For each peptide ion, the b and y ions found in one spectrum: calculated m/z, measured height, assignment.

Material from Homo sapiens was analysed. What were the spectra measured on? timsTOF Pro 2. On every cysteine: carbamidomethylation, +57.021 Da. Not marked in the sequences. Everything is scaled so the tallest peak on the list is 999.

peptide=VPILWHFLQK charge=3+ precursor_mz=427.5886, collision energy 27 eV
Mz:336.695; y:584; ion:y5^2
Mz:388.255; y:685; ion:y3
Mz:429.735; y:521; ion:y6^2
Mz:535.324; y:547; ion:y4
Mz:542.819; y:685; ion:y8^2
Mz:672.383; y:999; ion:y5
Mz:858.462; y:647; ion:y6
Mz:971.546; y:421; ion:y7

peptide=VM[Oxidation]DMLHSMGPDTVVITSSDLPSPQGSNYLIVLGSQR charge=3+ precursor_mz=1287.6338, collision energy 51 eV
Mz:390.210; y:345; ion:y3
Mz:447.231; y:539; ion:y4
Mz:560.315; y:992; ion:y5
Mz:659.383; y:712; ion:y6
Mz:715.809; y:625; ion:b13^2
Mz:766.415; y:510; ion:y14^2
Mz:772.468; y:633; ion:y7
Mz:821.885; y:388; ion:b15^2
Mz:858.457; y:510; ion:y16^2
Mz:972.513; y:633; ion:y18^2
Mz:1016.955; y:374; ion:b19^2
Mz:1073.497; y:589; ion:b20^2
Mz:1122.023; y:525; ion:b21^2
Mz:1165.539; y:999; ion:b22^2
Mz:1306.711; y:410; ion:y12
Mz:1488.675; y:654; ion:b28^2

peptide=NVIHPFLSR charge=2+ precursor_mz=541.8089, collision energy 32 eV
Mz:214.119; y:195; ion:b2
Mz:327.203; y:172; ion:b3
Mz:464.262; y:135; ion:b4
Mz:522.303; y:118; ion:y4
Mz:561.314; y:113; ion:b5
Mz:619.356; y:999; ion:y5
Mz:708.383; y:101; ion:b6
Mz:756.415; y:316; ion:y6
Mz:869.499; y:223; ion:y7
Mz:968.568; y:67; ion:y8

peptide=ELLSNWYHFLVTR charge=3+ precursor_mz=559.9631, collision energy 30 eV
Mz:276.167; y:229; ion:y2
Mz:375.235; y:122; ion:y3
Mz:386.727; y:285; ion:y6^2
Mz:468.259; y:317; ion:y7^2
Mz:488.319; y:283; ion:y4
Mz:561.298; y:241; ion:y8^2
Mz:618.320; y:251; ion:y9^2
Mz:635.388; y:258; ion:y5
Mz:661.836; y:246; ion:y10^2
Mz:718.378; y:999; ion:y11^2
Mz:772.446; y:200; ion:y6
Mz:774.920; y:183; ion:y12^2
Mz:935.510; y:97; ion:y7
Mz:1121.589; y:124; ion:y8
Mz:1235.632; y:124; ion:y9
Mz:1322.664; y:373; ion:y10

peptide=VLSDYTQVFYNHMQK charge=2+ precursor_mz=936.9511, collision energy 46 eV
Mz:415.219; y:572; ion:b4
Mz:543.271; y:981; ion:y4
Mz:578.282; y:872; ion:b5
Mz:657.314; y:990; ion:y5
Mz:679.330; y:427; ion:b6
Mz:807.388; y:590; ion:b7
Mz:820.377; y:726; ion:y6
Mz:906.457; y:563; ion:b8
Mz:967.445; y:890; ion:y7
Mz:1066.514; y:481; ion:y8
Mz:1194.572; y:999; ion:y9
Mz:1295.620; y:463; ion:y10
Mz:1458.683; y:572; ion:y11
Mz:1598.731; y:445; ion:b13

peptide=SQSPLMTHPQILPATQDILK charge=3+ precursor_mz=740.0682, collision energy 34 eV
Mz:303.130; y:330; ion:b3
Mz:610.808; y:473; ion:b11^2
Mz:745.355; y:531; ion:b7
Mz:751.395; y:340; ion:b14^2
Mz:885.504; y:191; ion:y8
Mz:910.011; y:446; ion:y16^2
Mz:923.462; y:266; ion:b17^2
Mz:958.537; y:207; ion:y17^2
Mz:979.467; y:685; ion:b9
Mz:998.588; y:584; ion:y9
Mz:1002.053; y:999; ion:y18^2

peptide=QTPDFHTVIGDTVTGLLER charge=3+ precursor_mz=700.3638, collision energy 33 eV
Mz:520.264; y:620; ion:b9^2
Mz:530.330; y:999; ion:y4
Mz:587.351; y:431; ion:y5
Mz:688.399; y:548; ion:y6
Mz:829.449; y:496; ion:y15^2
Mz:935.489; y:411; ion:y17^2
Mz:1060.563; y:581; ion:y10

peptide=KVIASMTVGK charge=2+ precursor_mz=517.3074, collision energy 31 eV
Mz:204.134; y:300; ion:y2
Mz:303.203; y:410; ion:y3
Mz:341.255; y:283; ion:b3
Mz:404.250; y:213; ion:y4
Mz:412.292; y:194; ion:b4
Mz:499.324; y:133; ion:b5
Mz:535.291; y:147; ion:y5
Mz:622.323; y:377; ion:y6
Mz:693.360; y:999; ion:y7
Mz:731.412; y:262; ion:b7
Mz:806.444; y:669; ion:y8
Mz:830.480; y:166; ion:b8
Mz:887.502; y:236; ion:b9
Mz:905.512; y:51; ion:y9

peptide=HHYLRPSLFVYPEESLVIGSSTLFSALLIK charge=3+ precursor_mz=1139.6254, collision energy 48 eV
Mz:373.281; y:322; ion:y3
Mz:486.365; y:719; ion:y4
Mz:551.273; y:528; ion:b4
Mz:557.402; y:190; ion:y5
Mz:576.309; y:471; ion:b9^2
Mz:625.843; y:892; ion:b10^2
Mz:644.434; y:883; ion:y6
Mz:675.406; y:570; ion:y13^2
Mz:707.374; y:776; ion:b5
Mz:707.375; y:850; ion:b11^2
Mz:724.940; y:859; ion:y14^2
Mz:791.503; y:388; ion:y7
Mz:904.587; y:190; ion:y8
Mz:928.460; y:719; ion:b15^2
Mz:985.002; y:561; ion:b16^2
Mz:1002.567; y:495; ion:y19^2
Mz:1005.634; y:339; ion:y9
Mz:1034.536; y:966; ion:b17^2
Mz:1084.099; y:405; ion:y20^2
Mz:1091.078; y:999; ion:b18^2
Mz:1092.666; y:281; ion:y10
Mz:1119.589; y:429; ion:b19^2
Mz:1151.611; y:182; ion:b9
Mz:1163.105; y:619; ion:b20^2
Mz:1179.698; y:83; ion:y11
Mz:1236.720; y:520; ion:y12
Mz:1250.679; y:537; ion:b10
Mz:1257.145; y:520; ion:b22^2
Mz:1307.225; y:834; ion:y24^2
Mz:1313.687; y:545; ion:b23^2
Mz:1349.804; y:627; ion:y13
Mz:1571.876; y:454; ion:y28^2

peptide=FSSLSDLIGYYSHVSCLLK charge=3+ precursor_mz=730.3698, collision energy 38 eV
Mz:235.108; y:404; ion:b2
Mz:322.140; y:334; ion:b3
Mz:373.281; y:404; ion:y3
Mz:428.739; y:453; ion:y7^2
Mz:435.224; y:184; ion:b4
Mz:522.256; y:184; ion:b5
Mz:533.312; y:224; ion:y4
Mz:553.787; y:550; ion:y9^2
Mz:620.344; y:526; ion:y5
Mz:635.318; y:400; ion:y10^2
Mz:637.283; y:241; ion:b6
Mz:663.829; y:893; ion:y11^2
Mz:719.412; y:224; ion:y6
Mz:720.371; y:616; ion:y12^2
Mz:735.849; y:383; ion:b13^2
Mz:750.367; y:208; ion:b7
Mz:776.913; y:498; ion:y13^2
Mz:834.427; y:436; ion:y14^2
Mz:856.471; y:375; ion:y7
Mz:863.451; y:86; ion:b8
Mz:877.943; y:999; ion:y15^2
Mz:934.485; y:485; ion:y16^2
Mz:943.503; y:396; ion:y8
Mz:978.001; y:339; ion:y17^2
Mz:1021.517; y:457; ion:y18^2
Mz:1021.998; y:318; ion:b18^2
Mz:1106.566; y:342; ion:y9
Mz:1269.630; y:265; ion:y10
Mz:1326.651; y:310; ion:y11
Mz:1439.735; y:294; ion:y12

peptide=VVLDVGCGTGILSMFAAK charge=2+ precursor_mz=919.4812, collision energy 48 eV
Mz:289.187; y:999; ion:y3
Mz:312.228; y:676; ion:b3
Mz:427.255; y:639; ion:b4
Mz:567.296; y:639; ion:y5
Mz:800.397; y:367; ion:b8
Mz:880.496; y:180; ion:y8

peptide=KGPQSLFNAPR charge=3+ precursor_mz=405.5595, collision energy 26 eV
Mz:272.172; y:999; ion:y2
Mz:343.209; y:281; ion:y3
Mz:411.235; y:268; ion:b4
Mz:457.252; y:535; ion:y4
Mz:498.267; y:312; ion:b5
Mz:604.320; y:254; ion:y5
Mz:611.351; y:745; ion:b6
Mz:717.404; y:219; ion:y6
Mz:758.420; y:321; ion:b7
Mz:804.436; y:183; ion:y7
Mz:872.462; y:366; ion:b8
Mz:943.500; y:178; ion:b9

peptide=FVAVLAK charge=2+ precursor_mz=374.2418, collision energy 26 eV
Mz:218.150; y:427; ion:y2
Mz:247.144; y:448; ion:b2
Mz:318.181; y:470; ion:b3
Mz:331.234; y:405; ion:y3
Mz:430.302; y:319; ion:y4
Mz:501.340; y:821; ion:y5
Mz:600.408; y:999; ion:y6

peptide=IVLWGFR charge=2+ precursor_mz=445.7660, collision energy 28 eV
Mz:322.187; y:767; ion:y2
Mz:379.209; y:802; ion:y3
Mz:512.323; y:619; ion:b4
Mz:565.288; y:380; ion:y4
Mz:678.372; y:999; ion:y5
Mz:777.441; y:331; ion:y6